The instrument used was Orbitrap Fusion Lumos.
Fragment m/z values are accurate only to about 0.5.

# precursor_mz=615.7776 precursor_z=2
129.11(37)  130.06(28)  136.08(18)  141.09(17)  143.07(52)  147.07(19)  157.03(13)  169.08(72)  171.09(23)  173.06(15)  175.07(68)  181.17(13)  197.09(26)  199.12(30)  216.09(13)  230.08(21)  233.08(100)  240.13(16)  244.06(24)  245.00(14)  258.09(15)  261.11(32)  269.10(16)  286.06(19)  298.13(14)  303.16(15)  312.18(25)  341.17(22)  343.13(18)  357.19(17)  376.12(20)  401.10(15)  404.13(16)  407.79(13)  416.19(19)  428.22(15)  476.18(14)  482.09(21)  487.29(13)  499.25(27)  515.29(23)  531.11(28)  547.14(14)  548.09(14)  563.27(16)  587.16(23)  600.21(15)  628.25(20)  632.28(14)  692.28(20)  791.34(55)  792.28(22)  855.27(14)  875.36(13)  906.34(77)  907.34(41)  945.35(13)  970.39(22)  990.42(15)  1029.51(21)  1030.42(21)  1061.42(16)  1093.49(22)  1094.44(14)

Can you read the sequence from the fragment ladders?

Charge 2+ and m/z 615.7776 put the neutral mass of the precursor at 1229.541 Da.

y series | from C-terminus | start H2O + H+ (19.018):
y1 175.07: +156.05 = R
y2 303.16: +128.09 = K/Q
y3 416.19: +113.03 = L/I
y4 563.27: +147.08 = maybe F, or M(+15.99)
y5 692.28: +129.01 = E
y6 855.27: +162.99 = Y
y7 970.39: +115.12 = D
From the end of the y ladder to the whole peptide (MH+): 260.16 = a mass that would fit E + M, or F + L/I, or L/I + M(+15.99), or P + Y

b-ion series, N-terminus onward, starting at 1.007 (a proton):
b2 261.11: +260.10 = a mass that would fit E + M, or F + L/I, or L/I + M(+15.99), or P + Y
b3 376.12: +115.01 = D

From these steps alone: [gap 260.10]DYE[gap 147.08]L(K/Q)R. L is written for L/I.

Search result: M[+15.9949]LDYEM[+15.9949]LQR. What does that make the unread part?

Gap 260.10 -> M[+15.9949]L (260.119)
Gap 147.08 -> M[+15.9949] (147.035)
Whole peptide: calculated 1229.542 Da, measured 1229.541.

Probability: 0.99
Fragment assignments: a2 233.08, y1 175.07, b2 261.11, y7 970.39, y5 692.28, b3 376.12, y2-NH3 286.06, y3 416.19, imm. Y 136.08, y4 563.27, y6++ 428.22, y2 303.16, y6 855.27, y1-H2O 157.03